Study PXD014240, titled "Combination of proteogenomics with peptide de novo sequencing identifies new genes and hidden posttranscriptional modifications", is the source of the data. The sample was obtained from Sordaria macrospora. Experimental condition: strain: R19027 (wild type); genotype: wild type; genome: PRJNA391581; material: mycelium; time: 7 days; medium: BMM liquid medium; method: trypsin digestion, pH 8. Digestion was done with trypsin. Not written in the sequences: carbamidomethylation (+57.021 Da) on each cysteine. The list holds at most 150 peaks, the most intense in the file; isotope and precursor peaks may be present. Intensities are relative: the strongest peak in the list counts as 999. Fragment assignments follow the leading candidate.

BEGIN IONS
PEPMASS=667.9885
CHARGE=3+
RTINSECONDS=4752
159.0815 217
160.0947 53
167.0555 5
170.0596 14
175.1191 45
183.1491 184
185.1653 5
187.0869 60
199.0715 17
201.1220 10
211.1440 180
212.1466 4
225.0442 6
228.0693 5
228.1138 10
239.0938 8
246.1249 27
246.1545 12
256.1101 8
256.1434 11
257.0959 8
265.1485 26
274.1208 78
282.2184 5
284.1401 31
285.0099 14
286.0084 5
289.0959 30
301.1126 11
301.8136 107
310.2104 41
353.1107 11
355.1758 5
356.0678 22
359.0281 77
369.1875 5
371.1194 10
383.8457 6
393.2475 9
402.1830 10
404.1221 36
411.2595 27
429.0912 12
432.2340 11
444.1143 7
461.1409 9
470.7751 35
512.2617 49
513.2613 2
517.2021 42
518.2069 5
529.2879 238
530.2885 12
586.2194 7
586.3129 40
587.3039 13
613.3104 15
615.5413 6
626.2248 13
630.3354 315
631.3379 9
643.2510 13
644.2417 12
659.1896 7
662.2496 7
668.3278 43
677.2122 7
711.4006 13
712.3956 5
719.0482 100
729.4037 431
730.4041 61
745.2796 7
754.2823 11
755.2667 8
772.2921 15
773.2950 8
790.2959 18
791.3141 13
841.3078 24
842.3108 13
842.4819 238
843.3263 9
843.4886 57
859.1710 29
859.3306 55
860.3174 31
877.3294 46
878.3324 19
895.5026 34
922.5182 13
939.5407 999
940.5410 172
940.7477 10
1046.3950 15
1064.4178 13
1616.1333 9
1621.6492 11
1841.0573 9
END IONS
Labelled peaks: 175.1191 (y1) | 246.1545 (y2) | 432.2340 (y3) | 529.2879 (y4) | 265.1485 (y4^2+) | 630.3354 (y5) | 729.4037 (y6) | 842.4819 (y7) | 939.5407 (y8) | 274.1208 (b2) | 402.1830 (b3) | 517.2021 (b4) | 790.2959 (b7) | 877.3294 (b8) | 512.2617 (y4-NH3) | 613.3104 (y5-NH3) | 711.4006 (y6-H2O) | 922.5182 (y8-NH3) | 256.1101 (b2-H2O) | 643.2510 (b6-H2O) | 644.2417 (b6-NH3) | 772.2921 (b7-H2O) | 859.3306 (b8-H2O) | 860.3174 (b8-NH3) | 1046.3950 (b9-NH3) | 246.1249 (a2) | 183.1491 (internal PL-CO) | 201.1220 (internal VT) | 211.1440 (internal PL) | 256.1434 (internal WP-CO) | 284.1401 (internal WP) | 289.0959 (internal CQ) | 301.1126 (internal QDG) | 310.2104 (internal PLV) | 355.1758 (internal PWA) | 404.1221 (internal CQD) | 411.2595 (internal PLVT) | 461.1409 (internal CQDG) | 212.1466 (internal PL 13C) | 513.2613 (y4-NH3 13C) | 518.2069 (b4 13C) | 530.2885 (y4 13C) | 631.3379 (y5 13C) | 730.4041 (y6 13C) | 773.2950 (b7-H2O 13C) | 843.4886 (y7 13C) | 878.3324 (b8 13C) | 940.5410 (y8 13C)
Proposed sequence: LCQDGSESWPLVTPWAR (very high, 99%)
PTMs: only the fixed ones | Cleavages seen: 13 of 16 | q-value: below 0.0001 | Protein match: Zn(2)-C6 fungal-type domain-containing protein (SMACR_09436, A0A8S8ZFT0) | Position in protein: 504-520